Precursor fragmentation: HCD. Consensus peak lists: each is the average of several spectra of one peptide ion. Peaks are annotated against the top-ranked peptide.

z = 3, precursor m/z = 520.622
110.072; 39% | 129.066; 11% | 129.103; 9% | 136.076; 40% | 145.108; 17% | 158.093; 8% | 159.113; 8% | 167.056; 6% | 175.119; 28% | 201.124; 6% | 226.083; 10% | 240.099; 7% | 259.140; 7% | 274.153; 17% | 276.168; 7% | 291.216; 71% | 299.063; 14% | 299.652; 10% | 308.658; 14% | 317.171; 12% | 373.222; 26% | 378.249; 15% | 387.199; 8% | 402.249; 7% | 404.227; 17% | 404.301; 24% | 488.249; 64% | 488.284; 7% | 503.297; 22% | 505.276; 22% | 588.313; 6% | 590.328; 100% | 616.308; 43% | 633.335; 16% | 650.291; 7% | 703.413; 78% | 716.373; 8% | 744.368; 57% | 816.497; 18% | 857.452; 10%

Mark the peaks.
- 175.119: y(1)
- 276.168: y(2)
- 404.227: y(3)
- 503.297: y(4)
- 590.328: y(5)
- 703.413: y(6)
- 816.497: y(7)
- 274.153: b(1)
- 373.222: b(2)
- 488.249: b(3)
- 616.308: b(4)
- 744.368: b(5)
- 857.452: b(6)
- 158.093: y(1)-NH3
- 259.140: y(2)-NH3
- 387.199: y(3)-NH3
- 588.313: a(4)
- 716.373: a(5)
- 201.124: LS internal
- 145.108: intact tag

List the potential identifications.
[iTRAQ4plex]-EVDQQLLSVQTR
Confidence: confident
Lower-ranked matches: n/a